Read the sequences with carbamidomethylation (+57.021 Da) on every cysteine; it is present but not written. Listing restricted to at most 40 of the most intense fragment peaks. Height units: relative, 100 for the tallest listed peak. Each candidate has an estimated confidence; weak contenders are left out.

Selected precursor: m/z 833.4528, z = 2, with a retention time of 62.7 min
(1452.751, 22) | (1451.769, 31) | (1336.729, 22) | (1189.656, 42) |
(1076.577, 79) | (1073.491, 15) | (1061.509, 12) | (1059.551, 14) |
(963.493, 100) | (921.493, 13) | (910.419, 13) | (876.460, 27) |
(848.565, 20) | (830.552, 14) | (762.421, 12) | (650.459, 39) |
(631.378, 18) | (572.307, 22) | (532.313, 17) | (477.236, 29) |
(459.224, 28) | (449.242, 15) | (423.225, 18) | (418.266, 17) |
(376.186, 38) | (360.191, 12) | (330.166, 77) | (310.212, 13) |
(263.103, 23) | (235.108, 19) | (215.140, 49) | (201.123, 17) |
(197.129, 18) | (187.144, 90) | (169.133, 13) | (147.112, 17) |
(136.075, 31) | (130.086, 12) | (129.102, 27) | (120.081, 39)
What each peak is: 147.112: y1, 418.266: y4, 532.313: y5, 631.378: y6, 762.421: y7, 876.460: y8, 963.493: y9, 1076.577: y10, 1189.656: y11, 1336.729: y12, 1451.769: y13, 215.140: b2, 330.166: b3, 477.236: b4, 129.102: y1-H2O, 130.086: y1-NH3, 1059.551: y10-NH3, 197.129: b2-H2O, 459.224: b4-H2O, 572.307: b5-H2O, 187.144: a2, 449.242: a4, 201.123: internal LS, 235.108: internal DF-CO, 263.103: internal DF, 376.186: internal IDF, 120.081: immonium F
Candidate sequences:
#1 TIDFLLSNMVNSAIK | 99%
PTMs: none
Calculated mass: 1664.8807 Da
Precursor mass error: +6.2 ppm
Matched intensity: 79%
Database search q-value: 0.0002
Protein match: Glucose-1-phosphate adenylyltransferase, GlgD subunit (glgD, B0M9V9)
Residues: 38-52
Residues whose order the peaks leave open: T1-I2, S12-I14

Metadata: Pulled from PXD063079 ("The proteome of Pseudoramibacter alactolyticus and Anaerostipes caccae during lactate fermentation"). Species in the dataset: Anaerostipes caccae and Pseudoramibacter alactolyticus. Experimental condition: material: cells; time: mid-exponential phase. The proteins had been digested by trypsin. Instrument: Q Exactive, HCD.